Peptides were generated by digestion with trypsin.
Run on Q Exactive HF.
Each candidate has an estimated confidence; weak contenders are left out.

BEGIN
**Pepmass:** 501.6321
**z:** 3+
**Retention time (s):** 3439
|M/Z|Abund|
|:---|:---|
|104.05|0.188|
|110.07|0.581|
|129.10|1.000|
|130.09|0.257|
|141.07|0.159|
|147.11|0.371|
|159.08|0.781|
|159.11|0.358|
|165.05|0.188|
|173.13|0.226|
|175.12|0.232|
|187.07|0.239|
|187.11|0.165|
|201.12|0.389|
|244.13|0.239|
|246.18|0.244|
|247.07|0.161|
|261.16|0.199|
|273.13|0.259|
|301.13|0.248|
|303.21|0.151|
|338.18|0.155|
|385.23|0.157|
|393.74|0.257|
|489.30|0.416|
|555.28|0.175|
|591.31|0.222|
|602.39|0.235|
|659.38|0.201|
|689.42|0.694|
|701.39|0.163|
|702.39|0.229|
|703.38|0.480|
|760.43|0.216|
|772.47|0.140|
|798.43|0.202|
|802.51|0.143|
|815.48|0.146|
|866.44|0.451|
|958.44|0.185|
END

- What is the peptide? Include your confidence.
  1) KSDKELISLSGVVK | 0.99

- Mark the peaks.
  129.10 y1-H2O | 130.09 y1-NH3 | 147.11 y1 | 173.13 y3++ | 244.13 int SGV | 246.18 y2 | 489.30 y5 | 602.39 y6 | 689.42 y7 | 802.51 y8

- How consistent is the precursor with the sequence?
  The expected m/z is 501.6311, making the error +1.9 ppm.

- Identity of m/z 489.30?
  m/z 489.30 = y5; the last 5 residues (SGVVK), charge 1+.

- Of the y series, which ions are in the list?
  y1, y2, y3, y5, y6, y7 and y8.

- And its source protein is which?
  DUF1104 domain-containing protein (HCBAA847_1131, A0AAI8QH49), residues 30 to 43.